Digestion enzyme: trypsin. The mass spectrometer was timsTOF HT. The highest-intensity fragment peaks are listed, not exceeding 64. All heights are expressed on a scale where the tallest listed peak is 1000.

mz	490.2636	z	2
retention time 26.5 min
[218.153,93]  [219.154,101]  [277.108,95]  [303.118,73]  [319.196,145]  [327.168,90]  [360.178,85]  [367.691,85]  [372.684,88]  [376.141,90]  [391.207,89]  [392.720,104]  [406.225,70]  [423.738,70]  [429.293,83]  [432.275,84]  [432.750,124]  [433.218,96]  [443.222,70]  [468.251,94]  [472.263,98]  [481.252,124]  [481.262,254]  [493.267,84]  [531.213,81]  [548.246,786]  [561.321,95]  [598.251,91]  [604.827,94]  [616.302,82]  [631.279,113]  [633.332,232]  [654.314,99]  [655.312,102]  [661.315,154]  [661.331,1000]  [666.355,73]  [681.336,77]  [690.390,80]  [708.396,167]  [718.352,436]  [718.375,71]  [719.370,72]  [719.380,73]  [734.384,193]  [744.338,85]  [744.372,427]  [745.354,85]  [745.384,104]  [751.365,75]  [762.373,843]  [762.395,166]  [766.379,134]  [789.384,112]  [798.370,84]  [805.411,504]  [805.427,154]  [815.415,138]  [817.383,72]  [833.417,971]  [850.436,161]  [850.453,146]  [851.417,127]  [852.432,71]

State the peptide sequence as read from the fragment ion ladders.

Precursor record: m/z 490.2636 | charge 2+ | neutral mass 978.513 Da.

y ions in order from the C-terminus, measured from water plus a proton (19.018):
y2 218.153: +199.135 = possibly A + K
y3 319.196: +101.043 = T
y4 432.275: +113.079 = L/I
y5 561.321: +129.046 = E
y6 708.396: +147.075 = F
Delta mass, final y ion to intact peptide (MH+): 271.12 = possibly D + R

Here is the b series, read from the N-terminus and starting from a proton (1.007):
b? 548.246: +547.239 = residues not identified by this step
b? 661.331: +113.085 = L/I
b? 762.373: +101.042 = T
b? 833.417: +71.044 = A
Beyond the last b ion, up to the whole peptide (MH+, less water): 128.09 = K

So far the sequence reads <gap 271.12>FELTAK, with masses in place of the unread parts. I and L are not distinguished.

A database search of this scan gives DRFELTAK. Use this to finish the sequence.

DR accounts for the 271.12 gap (calc. 271.128).
Peptide mass: 978.513 Da (calculated).

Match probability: 99%
Labelled peaks:
y2	218.153
y3	319.196
b6-H2O²⁺	372.684
a3	391.207
y7-H2O²⁺	423.738
y4	432.275
y7²⁺	432.750
internal RFE	433.218
precursor-H2O²⁺	481.262
b4-NH3	531.213
b4	548.246
y5	561.321
a5	633.332
b5	661.331
y6-H2O	690.390
y6	708.396
a6	734.384
b6-H2O	744.372
b6-NH3	745.354
b6	762.373
b7-H2O	815.415
b7	833.417